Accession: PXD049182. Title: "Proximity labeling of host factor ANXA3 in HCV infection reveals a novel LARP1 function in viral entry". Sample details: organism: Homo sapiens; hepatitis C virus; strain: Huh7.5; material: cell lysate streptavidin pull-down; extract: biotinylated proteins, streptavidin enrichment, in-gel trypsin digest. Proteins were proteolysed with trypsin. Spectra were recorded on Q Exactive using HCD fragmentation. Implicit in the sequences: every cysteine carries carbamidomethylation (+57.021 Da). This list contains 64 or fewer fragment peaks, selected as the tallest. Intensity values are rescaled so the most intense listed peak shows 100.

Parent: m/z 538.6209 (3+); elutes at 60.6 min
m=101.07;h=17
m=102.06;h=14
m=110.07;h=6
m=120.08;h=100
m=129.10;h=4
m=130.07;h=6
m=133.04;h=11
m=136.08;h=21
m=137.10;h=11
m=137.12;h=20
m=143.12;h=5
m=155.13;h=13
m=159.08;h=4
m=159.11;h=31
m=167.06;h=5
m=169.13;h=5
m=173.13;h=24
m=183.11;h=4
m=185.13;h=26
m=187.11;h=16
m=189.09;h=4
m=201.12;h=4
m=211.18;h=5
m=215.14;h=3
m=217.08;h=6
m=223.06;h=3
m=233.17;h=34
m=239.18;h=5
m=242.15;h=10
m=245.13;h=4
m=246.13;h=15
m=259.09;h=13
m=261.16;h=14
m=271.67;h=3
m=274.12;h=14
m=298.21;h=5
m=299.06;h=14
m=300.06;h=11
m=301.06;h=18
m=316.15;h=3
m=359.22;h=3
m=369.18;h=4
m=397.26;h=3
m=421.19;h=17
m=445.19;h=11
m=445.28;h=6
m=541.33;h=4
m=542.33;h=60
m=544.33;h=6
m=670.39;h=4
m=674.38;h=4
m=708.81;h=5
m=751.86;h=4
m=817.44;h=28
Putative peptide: SVEEVASEIQPFLR[Label:13C(6)15N(4)] - 99%
PTMs: a heavy SILAC label on R14 | Theoretical neutral mass: 1612.8336 Da | Intensity explained: 43% | Backbone bonds with an ion: 8 of 13 | Source protein: Desmoplakin (DSP, P15924) | Location: 2000-2013 | Precursor neutral mass: 1612.841 Da | Order not fixed by the main ion series: S1-V2, V5-I9
Peak identities: Q immonium at 101.07 | E immonium at 102.06 | F immonium at 120.08 | a2+ at 159.11 | y1+ at 185.13 | b2+ at 187.11 | y4++ at 271.67 | y2+ at 298.21 | b3+ at 316.15 | b4+ at 445.19 | y3+ at 445.28 | y4+ at 542.33 | y5+ at 670.39